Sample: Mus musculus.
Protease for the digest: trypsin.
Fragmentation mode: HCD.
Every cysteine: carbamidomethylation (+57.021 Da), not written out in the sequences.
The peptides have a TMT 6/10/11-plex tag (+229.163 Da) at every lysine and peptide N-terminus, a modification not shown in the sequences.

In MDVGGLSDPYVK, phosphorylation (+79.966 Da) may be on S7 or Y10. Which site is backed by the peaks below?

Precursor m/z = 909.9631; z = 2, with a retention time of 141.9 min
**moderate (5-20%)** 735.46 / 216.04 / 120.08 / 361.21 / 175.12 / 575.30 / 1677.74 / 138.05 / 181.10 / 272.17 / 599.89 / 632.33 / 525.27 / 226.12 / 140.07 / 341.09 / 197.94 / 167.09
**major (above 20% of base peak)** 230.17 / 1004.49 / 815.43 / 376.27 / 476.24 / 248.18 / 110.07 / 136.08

The site is Y10, and the peptide is written MDVGGLSDPY(ph)VK. y4 at 815.43 and b8 at 1004.49 will fit Y10 but will not fit S7.

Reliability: almost certain
Assigned peaks: 230.17: intact tag | 1004.49: b8 | 815.43: y4 | 376.27: y1 | 476.24: b2 | 136.08: imm. Y | 216.04: imm. Y(ph) | 361.21: b1 | 575.30: b3 | 632.33: b4 | 341.09: internal PY(ph)